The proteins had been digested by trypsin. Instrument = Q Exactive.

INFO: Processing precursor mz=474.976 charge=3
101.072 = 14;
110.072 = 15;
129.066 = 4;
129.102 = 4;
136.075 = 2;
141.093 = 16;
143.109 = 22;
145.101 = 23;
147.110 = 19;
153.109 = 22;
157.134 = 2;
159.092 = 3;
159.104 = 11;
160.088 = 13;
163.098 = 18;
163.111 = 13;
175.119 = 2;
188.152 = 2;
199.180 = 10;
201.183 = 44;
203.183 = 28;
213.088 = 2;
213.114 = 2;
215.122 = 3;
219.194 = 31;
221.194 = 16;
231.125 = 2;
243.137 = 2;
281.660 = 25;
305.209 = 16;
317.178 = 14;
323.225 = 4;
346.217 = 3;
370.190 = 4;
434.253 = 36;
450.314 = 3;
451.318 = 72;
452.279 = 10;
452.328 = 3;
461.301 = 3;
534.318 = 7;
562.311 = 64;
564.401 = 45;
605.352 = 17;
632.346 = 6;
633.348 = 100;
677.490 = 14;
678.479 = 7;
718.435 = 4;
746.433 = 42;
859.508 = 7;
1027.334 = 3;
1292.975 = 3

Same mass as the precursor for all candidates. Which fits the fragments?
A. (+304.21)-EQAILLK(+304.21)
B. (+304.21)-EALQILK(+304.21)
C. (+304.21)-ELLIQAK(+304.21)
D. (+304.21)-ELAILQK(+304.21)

Result: A, (+304.21)-EQAILLK(+304.21). Matches among the b and y ions: 8 for A, 6 for B, 2 for C and 2 for D.

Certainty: 98%
Annotation: 101.072 (imm Q); 305.209 (intact tag); 434.253 (b1+); 451.318 (y1+); 534.318 (a2+); 562.311 (b2+); 564.401 (y2+); 605.352 (a3+); 633.348 (b3+); 677.490 (y3+); 718.435 (a4+); 746.433 (b4+); 859.508 (b5+)